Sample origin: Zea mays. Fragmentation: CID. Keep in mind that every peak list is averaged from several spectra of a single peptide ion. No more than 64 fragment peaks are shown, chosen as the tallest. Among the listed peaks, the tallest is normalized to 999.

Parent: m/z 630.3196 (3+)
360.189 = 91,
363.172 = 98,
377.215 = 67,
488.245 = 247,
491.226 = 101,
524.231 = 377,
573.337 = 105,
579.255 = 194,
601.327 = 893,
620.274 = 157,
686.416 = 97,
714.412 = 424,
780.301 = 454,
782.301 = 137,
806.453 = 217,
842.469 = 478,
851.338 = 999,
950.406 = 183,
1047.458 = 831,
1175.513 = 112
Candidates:
- M[+15.9949]IVQLIQPVAC[+57.0215]EQGMR, probability 0.99
Molecular formula: C79H137N23O24S3; Calculated mass: 1887.9369 Da; Intensity explained: 93%
Explained peaks:
360.19,b3
363.17,y3
488.25,b4
491.23,y4
524.23,y9(2+)
573.34,a5
579.26,y10-H2O(2+)
601.33,b5
620.27,y5
686.42,a6
714.41,b6
780.30,y6
842.47,b7
851.34,y7
950.41,y8
1047.46,y9
1175.51,y10